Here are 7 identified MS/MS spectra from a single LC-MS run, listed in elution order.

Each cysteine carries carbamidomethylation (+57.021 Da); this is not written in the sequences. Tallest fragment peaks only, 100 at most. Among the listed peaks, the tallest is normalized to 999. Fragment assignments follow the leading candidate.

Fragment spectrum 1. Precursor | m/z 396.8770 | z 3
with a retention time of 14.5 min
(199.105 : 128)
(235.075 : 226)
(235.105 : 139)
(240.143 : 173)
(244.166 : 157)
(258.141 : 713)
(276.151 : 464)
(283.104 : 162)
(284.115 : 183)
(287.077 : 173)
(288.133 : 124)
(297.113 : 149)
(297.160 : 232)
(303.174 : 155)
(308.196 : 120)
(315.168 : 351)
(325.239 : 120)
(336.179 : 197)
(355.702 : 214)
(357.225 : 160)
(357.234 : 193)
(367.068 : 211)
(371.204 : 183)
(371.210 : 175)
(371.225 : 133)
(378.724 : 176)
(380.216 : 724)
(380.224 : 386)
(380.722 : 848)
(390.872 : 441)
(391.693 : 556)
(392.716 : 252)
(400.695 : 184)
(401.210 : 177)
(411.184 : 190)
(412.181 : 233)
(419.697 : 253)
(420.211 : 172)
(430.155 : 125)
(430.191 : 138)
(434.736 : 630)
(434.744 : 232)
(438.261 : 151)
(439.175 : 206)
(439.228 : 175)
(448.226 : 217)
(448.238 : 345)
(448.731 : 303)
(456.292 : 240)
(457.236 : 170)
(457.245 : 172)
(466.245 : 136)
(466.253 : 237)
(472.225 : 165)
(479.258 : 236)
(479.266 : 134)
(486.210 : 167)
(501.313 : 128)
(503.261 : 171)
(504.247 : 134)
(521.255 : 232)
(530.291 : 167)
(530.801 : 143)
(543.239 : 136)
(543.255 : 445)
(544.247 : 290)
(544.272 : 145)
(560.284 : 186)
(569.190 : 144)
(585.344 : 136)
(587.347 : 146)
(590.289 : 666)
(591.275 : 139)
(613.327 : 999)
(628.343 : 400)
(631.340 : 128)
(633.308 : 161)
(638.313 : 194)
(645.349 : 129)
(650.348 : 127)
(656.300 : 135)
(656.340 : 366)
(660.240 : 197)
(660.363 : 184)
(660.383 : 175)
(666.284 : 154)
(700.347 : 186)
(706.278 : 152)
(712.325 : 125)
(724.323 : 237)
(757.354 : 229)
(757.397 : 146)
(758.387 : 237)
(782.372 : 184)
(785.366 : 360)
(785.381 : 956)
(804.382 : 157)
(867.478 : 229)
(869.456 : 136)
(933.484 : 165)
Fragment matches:
- y2 +EK, 276.151
- y5 +RDI, 660.363
- y6 2+ +V, 380.224
- y8 2+ +GD, 466.245
- y9 2+ +K, 530.291
- b2 +EK, 258.141
- b3 +G, 315.168
- b4 +D, 430.191
- b7 2+ +VRD, 400.695
- b8 2+ +I, 457.236
- y3-H2O, 371.225
- y6-H2O 2+, 371.210
- b3-H2O, 297.160
- b4-H2O, 412.181
- b7-H2O, 782.372
- b7-H2O 2+, 391.693
- b8-H2O 2+, 448.238
- b8-NH3 2+, 448.731
- precursor-H2O 3+, 390.872
- internal DVR, 371.204
Potential peptides:
- EKGDVRDIEK, fairly high, 95%
Formula: C49H85N15O19; Explained intensity: 23%; Source protein: CR-type domain-containing protein (NEF87_000991, A0ABY6HMQ9)

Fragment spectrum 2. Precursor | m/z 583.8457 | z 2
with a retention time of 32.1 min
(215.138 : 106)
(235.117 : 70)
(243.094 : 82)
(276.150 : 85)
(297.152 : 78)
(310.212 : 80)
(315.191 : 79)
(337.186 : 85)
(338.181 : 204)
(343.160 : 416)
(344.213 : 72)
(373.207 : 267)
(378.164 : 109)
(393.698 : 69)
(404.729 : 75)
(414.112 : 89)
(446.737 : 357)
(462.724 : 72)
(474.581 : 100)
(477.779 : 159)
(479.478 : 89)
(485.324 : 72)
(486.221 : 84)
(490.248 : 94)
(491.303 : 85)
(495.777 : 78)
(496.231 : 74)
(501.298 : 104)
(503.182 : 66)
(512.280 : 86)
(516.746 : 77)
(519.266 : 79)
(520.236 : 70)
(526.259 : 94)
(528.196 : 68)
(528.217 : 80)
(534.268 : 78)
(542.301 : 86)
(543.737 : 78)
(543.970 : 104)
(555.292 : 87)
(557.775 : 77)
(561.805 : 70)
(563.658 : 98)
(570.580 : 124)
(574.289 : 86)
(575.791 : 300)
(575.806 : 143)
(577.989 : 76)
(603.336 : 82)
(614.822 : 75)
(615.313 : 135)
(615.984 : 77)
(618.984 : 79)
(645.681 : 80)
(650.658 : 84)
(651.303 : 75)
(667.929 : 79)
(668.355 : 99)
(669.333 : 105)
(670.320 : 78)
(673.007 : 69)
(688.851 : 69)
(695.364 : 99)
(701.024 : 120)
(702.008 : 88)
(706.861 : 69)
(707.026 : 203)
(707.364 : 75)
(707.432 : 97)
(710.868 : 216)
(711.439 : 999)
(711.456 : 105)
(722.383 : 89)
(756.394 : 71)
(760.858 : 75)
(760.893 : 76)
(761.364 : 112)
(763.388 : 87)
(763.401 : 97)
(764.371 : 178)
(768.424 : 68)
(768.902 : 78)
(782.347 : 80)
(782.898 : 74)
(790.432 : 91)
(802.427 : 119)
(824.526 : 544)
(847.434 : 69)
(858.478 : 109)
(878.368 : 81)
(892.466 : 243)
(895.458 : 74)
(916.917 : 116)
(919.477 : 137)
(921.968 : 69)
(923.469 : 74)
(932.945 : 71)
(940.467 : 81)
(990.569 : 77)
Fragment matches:
- y3 +PEK, 373.207
- y4 +K, 501.298
- y6 +PI, 711.439
- y7 +I, 824.526
- b3 +NDI, 343.160
Potential peptides:
- NDIIPIKPEK, fairly high, 90%
Formula: C53H91N13O16; Explained intensity: 20%; Source protein: D-aminoacyl-tRNA deacylase (NEF87_003952, A0ABY6HXT0)

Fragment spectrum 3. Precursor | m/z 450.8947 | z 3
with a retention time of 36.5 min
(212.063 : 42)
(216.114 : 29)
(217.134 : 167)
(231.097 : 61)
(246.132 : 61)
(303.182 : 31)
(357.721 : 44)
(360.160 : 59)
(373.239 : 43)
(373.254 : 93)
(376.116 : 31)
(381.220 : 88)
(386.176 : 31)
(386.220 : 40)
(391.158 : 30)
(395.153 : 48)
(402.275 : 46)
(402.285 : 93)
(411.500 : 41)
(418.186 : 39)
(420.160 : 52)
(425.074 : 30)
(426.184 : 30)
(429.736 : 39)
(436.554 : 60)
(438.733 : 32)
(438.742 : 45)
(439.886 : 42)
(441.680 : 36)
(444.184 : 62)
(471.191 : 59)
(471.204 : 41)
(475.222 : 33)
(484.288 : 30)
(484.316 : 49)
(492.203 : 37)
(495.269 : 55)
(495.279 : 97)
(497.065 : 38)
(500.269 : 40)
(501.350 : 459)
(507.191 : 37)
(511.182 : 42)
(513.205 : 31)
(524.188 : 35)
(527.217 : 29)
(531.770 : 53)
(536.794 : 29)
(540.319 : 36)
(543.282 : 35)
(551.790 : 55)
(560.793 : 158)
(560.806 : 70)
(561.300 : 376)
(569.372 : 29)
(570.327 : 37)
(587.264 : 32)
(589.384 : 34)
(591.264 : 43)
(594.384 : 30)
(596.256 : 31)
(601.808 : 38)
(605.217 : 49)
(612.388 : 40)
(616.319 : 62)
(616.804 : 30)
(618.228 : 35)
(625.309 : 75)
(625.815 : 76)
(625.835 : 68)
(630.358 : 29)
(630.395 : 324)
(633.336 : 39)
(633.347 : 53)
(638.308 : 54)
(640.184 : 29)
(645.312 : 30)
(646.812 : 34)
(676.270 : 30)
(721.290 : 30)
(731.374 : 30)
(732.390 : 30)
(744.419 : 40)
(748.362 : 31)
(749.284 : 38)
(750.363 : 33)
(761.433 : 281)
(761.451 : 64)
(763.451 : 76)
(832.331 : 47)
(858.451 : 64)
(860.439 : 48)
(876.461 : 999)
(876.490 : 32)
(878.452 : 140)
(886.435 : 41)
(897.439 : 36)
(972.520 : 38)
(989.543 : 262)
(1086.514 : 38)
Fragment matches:
- y3 +VRK, 402.285
- y4 +V, 501.350
- y5 +E, 630.395
- y6 +M, 761.433
- y6 2+, 381.220
- y7 +D, 876.461
- y7 2+, 438.733
- y8 +L, 989.543
- y8 2+, 495.279
- y9 2+ +M, 560.793
- b2 +TE, 231.097
- b4 +ML, 475.222
- b6 +DM, 721.290
- y5-H2O, 612.388
- y7-H2O, 858.451
- y8-NH3, 972.520
- y9-H2O 2+, 551.790
- y10-NH3 2+, 616.804
- internal MLD, 360.160
- internal DME, 376.116
- internal EVVR, 484.288
Potential peptides:
- TEMLDMEVVRK, high, 99%
Formula: C56H99N15O19S2; Explained intensity: 45%; Source protein: Serine hydroxymethyltransferase (glyA, A0ABY6HW69)

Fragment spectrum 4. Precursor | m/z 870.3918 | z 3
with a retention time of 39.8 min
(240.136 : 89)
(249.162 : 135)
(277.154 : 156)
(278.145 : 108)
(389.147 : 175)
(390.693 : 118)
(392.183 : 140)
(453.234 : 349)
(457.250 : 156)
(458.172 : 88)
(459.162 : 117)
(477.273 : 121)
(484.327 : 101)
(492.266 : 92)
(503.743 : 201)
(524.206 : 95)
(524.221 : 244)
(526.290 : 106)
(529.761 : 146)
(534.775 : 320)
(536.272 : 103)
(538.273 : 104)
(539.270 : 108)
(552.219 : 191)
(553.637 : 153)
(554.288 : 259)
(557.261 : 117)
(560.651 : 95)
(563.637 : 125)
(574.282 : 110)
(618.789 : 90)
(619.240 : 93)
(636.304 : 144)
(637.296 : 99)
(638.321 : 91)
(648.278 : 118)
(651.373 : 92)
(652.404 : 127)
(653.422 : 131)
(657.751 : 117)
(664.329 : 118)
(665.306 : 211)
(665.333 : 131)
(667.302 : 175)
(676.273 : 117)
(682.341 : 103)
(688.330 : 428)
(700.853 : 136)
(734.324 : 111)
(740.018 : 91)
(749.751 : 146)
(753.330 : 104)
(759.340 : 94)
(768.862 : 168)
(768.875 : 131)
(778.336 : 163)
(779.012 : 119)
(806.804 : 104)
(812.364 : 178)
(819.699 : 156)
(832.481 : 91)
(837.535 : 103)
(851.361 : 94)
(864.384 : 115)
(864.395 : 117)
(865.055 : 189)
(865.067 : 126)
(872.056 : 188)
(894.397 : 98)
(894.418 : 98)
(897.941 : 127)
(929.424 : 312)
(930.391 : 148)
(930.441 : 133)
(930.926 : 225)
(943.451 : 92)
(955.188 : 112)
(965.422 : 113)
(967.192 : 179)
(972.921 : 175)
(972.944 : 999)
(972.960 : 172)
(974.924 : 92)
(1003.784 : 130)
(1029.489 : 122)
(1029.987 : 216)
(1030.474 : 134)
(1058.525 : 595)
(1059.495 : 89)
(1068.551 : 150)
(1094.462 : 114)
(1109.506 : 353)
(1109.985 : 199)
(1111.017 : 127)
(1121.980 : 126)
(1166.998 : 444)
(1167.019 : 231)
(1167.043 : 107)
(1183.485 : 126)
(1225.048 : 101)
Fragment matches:
- y13 2+, 768.862
- y14 2+ +S, 812.364
- y16 2+ +AY, 929.424
- y17 2+ +S, 972.944
- y18 2+ +L, 1029.489
- y19 2+ +C, 1109.506
- y20 2+ +D, 1167.019
- b2 +YL, 277.154
- b3 +D, 392.183
- b4 +C, 552.219
- b5 +L, 665.306
- y9-H2O, 1058.525
- y9-NH3, 1059.495
- y9-H2O 2+, 529.761
- b6-H2O, 734.324
- a2, 249.162
- a4, 524.221
- precursor-H2O 3+, 864.384
- y18 2+ iso1, 1029.987
Potential peptides:
- YLDCLSAYSSQNMGHCHPEIVK, fairly high, 90%
Formula: C111H169N31O36S3; Explained intensity: 30%; Source protein: ornithine aminotransferase (NEF87_004673, A0ABY6HXY3)

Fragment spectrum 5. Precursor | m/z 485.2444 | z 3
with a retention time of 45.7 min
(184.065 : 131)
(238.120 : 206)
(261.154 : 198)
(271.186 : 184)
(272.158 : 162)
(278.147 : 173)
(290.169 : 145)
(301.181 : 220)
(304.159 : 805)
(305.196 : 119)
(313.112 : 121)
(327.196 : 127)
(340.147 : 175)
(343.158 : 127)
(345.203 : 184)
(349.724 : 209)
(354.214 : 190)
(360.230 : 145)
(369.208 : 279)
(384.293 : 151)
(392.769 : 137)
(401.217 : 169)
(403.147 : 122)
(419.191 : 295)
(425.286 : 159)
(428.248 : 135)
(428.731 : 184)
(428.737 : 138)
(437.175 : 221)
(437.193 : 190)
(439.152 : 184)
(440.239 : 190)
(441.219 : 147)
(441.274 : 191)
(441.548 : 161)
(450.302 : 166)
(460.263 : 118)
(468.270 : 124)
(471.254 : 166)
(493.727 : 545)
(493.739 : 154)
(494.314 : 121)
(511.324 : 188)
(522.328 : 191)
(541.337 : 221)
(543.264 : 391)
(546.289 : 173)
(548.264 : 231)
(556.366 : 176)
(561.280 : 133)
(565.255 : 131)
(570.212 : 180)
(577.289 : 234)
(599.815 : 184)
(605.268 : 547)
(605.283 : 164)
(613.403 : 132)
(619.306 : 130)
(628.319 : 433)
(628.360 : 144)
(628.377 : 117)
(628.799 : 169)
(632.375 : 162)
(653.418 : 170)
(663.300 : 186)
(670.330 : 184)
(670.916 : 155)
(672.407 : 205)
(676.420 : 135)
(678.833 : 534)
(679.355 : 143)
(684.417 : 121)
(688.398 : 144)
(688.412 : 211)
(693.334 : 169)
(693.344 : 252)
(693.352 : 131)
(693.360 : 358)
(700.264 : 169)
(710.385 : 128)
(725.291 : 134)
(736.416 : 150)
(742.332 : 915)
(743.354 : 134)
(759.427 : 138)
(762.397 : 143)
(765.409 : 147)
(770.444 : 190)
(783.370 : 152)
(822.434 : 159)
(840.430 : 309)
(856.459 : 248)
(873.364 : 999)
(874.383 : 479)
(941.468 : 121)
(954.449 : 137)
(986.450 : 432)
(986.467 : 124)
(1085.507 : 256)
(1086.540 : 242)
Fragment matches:
- y2 +ER, 304.159
- y3 +D, 419.191
- y4 +W, 605.268
- y5 +H, 742.332
- y6 +M, 873.364
- y6 2+, 437.193
- y7 +I, 986.450
- y7 2+, 493.727
- y8 +V, 1085.507
- y8 2+, 543.264
- y9 2+ +L, 599.815
- y10 2+ +G, 628.319
- y11 2+ +T, 678.833
- b4, 369.208
- y5-NH3, 725.291
- y10-H2O 2+, 619.306
- y11-NH3 2+, 670.330
- b3-H2O, 238.120
- internal TGL, 272.158
- internal MHWD, 570.212
Potential peptides:
- PTGLVIMHWDER, high, 99%
Formula: C65H100N18O18S; Explained intensity: 36%

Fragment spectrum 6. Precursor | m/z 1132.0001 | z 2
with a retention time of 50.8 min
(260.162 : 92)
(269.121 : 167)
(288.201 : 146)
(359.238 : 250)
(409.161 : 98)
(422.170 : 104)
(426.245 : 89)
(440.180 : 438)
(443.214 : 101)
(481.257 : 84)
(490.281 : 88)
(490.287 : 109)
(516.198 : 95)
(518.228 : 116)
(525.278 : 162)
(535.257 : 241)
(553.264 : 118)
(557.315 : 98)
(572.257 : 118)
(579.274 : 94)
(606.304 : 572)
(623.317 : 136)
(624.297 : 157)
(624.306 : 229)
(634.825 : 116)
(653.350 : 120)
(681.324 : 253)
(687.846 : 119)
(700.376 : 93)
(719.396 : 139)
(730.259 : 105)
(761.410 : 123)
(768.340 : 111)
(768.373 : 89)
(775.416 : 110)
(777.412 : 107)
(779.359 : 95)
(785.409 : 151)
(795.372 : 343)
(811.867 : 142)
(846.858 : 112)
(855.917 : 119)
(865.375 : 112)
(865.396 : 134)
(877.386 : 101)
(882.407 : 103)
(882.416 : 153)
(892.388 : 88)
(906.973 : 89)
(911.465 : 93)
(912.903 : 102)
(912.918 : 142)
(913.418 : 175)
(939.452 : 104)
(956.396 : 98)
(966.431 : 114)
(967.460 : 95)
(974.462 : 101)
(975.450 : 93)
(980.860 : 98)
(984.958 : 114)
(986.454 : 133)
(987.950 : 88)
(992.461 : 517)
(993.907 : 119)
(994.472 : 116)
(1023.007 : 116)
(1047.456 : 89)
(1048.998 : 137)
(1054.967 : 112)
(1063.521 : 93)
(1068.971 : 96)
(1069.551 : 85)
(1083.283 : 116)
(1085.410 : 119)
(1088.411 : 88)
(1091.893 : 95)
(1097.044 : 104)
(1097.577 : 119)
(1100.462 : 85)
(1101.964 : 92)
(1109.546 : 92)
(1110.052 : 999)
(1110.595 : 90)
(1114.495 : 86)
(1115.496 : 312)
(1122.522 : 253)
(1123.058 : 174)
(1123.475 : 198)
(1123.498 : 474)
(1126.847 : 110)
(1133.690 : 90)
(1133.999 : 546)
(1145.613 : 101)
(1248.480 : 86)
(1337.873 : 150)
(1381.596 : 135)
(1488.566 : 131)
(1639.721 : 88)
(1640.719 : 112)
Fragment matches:
- y2 +LR, 288.201
- y3 +A, 359.238
- y4 +M, 490.281
- y7 +GLD, 775.416
- y9 +GC, 992.461
- y12 +TCQ, 1381.596
- y15 +GNS, 1639.721
- b3 +EYF, 440.180
- b4 +L, 553.264
- b5 +A, 624.306
- b6 +G, 681.324
- b7 +N, 795.372
- b8 +S, 882.407
- b13, 1488.566
- y6-H2O, 700.376
- y9-H2O, 974.462
- y9-NH3, 975.450
- y16-H2O 2+, 846.858
- b3-H2O, 422.170
- b4-H2O, 535.257
- b5-H2O, 606.304
- b8-NH3, 865.375
- b9-NH3, 966.431
- precursor-NH3 2+, 1123.498
- y15 iso1, 1640.719
Potential peptides:
- EYFLAGNSTCQGCGLDMALR, high, 99%
Formula: C94H147N27O32S3; Explained intensity: 33%; Source protein: Pyruvate synthase subunit PorB (NEF87_002422, A0ABY6HTD5)

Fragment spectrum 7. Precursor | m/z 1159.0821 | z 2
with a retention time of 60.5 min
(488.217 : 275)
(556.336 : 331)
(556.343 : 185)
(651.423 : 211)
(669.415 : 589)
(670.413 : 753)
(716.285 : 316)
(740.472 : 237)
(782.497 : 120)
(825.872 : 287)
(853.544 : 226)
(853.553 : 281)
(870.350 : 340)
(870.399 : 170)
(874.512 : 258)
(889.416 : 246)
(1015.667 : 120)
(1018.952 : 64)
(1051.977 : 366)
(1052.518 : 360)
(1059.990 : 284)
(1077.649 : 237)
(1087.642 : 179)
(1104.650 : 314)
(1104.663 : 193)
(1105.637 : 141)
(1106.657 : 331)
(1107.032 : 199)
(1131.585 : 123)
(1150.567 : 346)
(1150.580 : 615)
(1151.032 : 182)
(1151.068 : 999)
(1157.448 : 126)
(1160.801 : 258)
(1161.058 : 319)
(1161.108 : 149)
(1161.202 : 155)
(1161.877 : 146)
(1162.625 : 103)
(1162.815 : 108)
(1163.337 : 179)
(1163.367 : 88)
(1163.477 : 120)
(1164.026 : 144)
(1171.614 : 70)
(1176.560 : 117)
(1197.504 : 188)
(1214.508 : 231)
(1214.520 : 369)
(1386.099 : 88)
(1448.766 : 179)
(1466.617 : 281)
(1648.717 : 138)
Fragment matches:
- y6, 870.399
- y13, 1648.717
- b5, 556.336
- b6 +L, 669.415
- b7 +I, 782.497
- b8 +A, 853.544
- b10 +NH, 1104.650
- precursor-NH3 2+, 1150.567
Potential peptides:
- TIVELLIANHPMDCLYCVR, fairly high, 90%
Formula: C101H165N27O29S3; Explained intensity: 17%; Source protein: NAD(P)H-quinone oxidoreductase subunit I, chloroplastic (NEF87_001209, A0ABY6HR14)

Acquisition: The biological source of the sample is Candidatus Lokiarchaeum ossiferum. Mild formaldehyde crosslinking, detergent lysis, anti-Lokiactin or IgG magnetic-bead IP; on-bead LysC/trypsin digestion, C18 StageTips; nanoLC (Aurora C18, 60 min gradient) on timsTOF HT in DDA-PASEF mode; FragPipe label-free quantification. Recorded for this sample: material: formaldehyde-crosslinked cell lysate; treatment: IgG beads (control); extract: immunoprecipitation, on-bead digest. The proteins underwent trypsin digestion. Measurements were performed with timsTOF HT as the instrument.